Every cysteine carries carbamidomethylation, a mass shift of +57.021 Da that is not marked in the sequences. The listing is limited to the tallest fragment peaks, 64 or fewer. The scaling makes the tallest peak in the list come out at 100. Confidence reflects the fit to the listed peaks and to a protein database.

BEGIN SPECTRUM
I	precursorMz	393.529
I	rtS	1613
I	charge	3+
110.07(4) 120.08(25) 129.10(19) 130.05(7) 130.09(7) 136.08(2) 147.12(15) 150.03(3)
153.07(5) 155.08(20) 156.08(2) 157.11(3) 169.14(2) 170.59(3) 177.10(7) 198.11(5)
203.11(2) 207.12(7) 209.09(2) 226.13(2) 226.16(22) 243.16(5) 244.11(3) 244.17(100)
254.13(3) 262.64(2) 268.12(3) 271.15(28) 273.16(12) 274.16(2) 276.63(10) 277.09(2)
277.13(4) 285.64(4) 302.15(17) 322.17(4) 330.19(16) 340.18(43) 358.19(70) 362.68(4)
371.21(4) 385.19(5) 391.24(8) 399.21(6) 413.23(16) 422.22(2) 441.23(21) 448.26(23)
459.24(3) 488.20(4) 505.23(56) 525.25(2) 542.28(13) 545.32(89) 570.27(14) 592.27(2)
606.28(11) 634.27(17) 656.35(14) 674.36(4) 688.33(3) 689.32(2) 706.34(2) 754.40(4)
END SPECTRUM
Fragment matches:
120.08 Imm-F
129.10 y1-H2O
130.09 y1-NH3
147.12 y1
155.08 int PG
170.59 b3-H2O^2
226.16 y2-H2O
243.16 a2
244.11 b4-H2O^2
244.17 y2
254.13 b2-NH3
271.15 b2
273.16 y5^2
277.09 int M(+15.99)E
302.15 int PGF
330.19 a3
340.18 b3-H2O
358.19 b3
391.24 y3
399.21 int PGFP
441.23 b4-CH4SO
448.26 y4
488.20 b4-NH3
505.23 b4
545.32 y5
570.27 b5-CH4SO
606.28 a5
634.27 b5
656.35 y6-H2O
674.36 y6
Top hit: RNSM(+15.99)EPGFPK
Estimated confidence: firm, 99%
Mods: oxidation on M4; Elemental formula: C50H79N15O16S; Explained intensity: 83%; Protein's organism: Homo sapiens; Neutral mass: 1177.565 Da

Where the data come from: The sample material stems from Homo sapiens. The enzyme used for digestion was trypsin. Tandem mass spectra were obtained by HCD.